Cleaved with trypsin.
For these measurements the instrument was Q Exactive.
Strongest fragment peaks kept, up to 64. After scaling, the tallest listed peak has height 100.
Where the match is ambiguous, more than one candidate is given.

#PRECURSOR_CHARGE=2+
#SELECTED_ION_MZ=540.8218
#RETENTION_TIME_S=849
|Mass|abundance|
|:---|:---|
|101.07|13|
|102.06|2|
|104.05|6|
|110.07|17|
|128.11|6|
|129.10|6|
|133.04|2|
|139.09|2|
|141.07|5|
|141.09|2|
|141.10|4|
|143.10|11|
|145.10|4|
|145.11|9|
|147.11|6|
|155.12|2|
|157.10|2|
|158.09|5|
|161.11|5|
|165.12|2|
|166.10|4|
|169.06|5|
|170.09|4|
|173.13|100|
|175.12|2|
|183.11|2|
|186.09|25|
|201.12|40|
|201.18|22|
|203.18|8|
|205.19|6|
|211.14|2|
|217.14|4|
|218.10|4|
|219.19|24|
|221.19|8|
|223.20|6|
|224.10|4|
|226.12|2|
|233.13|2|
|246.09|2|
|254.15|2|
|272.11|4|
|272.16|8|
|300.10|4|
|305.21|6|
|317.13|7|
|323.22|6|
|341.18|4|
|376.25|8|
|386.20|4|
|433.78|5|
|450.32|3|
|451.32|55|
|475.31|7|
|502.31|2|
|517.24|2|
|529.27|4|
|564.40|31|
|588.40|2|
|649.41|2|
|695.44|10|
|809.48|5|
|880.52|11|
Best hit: TVANMIK[iTRAQ8plex]
Probability correct: 95%
PTMs: an iTRAQ 8-plex tag on K7
Monoisotopic mass: 1079.6316 Da
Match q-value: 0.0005
Measured neutral mass: 1079.629 Da
Residues whose order the peaks leave open: T1-V2
Fragment ions: 104.05 immonium M | 158.09 internal-AN-28 | 173.13 a2 | 183.11 b2-18 | 186.09 internal-AN | 201.12 b2 | 218.10 internal-NM-28 | 246.09 internal-NM | 254.15 b3-18 | 272.16 b3 | 305.21 tag ion | 317.13 internal-ANM | 386.20 b4 | 451.32 y1 | 517.24 b5 | 564.40 y2 | 695.44 y3 | 809.48 y4 | 880.52 y5